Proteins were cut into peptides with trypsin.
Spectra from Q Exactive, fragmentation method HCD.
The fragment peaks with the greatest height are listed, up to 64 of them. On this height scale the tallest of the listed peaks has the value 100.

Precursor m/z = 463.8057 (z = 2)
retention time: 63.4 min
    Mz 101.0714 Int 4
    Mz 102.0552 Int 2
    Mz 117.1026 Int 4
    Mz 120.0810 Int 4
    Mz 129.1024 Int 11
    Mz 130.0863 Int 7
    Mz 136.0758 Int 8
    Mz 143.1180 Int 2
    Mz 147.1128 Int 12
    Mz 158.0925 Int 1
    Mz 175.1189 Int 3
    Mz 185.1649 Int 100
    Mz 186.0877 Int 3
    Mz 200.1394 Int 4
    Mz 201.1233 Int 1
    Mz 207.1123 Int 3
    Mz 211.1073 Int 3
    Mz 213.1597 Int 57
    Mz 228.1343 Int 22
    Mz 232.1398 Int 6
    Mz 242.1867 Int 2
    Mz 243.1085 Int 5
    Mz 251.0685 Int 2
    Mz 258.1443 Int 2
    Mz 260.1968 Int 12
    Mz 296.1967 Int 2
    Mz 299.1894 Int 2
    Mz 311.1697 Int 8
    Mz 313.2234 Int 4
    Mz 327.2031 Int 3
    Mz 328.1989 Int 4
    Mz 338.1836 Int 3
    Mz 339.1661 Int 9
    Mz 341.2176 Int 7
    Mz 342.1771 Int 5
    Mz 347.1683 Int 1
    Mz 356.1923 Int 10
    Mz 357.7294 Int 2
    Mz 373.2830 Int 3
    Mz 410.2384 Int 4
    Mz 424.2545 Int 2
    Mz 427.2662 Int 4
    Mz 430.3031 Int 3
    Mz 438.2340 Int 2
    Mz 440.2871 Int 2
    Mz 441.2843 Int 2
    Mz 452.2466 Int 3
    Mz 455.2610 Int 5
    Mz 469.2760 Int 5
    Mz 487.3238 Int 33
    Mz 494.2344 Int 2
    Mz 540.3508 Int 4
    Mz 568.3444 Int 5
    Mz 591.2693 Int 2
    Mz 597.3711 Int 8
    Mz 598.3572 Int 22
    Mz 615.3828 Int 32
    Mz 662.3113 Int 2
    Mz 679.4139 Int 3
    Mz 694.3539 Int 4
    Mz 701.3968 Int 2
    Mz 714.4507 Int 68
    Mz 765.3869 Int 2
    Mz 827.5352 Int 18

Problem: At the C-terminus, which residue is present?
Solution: Lysine (K).

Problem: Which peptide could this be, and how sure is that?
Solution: VLVQGGLLK
Reliability: very strong, 99%

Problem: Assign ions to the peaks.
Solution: 185.1649 [a2] | 714.4507 [y7] | 213.1597 [b2] | 487.3238 [y5] | 615.3828 [y6] | 598.3572 [y6-NH3] | 228.1343 [int VQ] | 827.5352 [y8] | 147.1128 [y1] | 260.1968 [y2] | 129.1024 [y1-H2O] | 356.1923 [int QGGL] | 130.0863 [y1-NH3] | 341.2176 [int LVQ] | 243.1085 [int QGG] | 342.1771 [int VQGG] | 101.0714 [immonium Q] | 200.1394 [int VQ-CO] | 430.3031 [y4] | 186.0877 [int QG] | 373.2830 [y3] | 357.7294 [y7 2+] | 440.2871 [b4] | 242.1867 [y2-H2O] | 158.0925 [int QG-CO]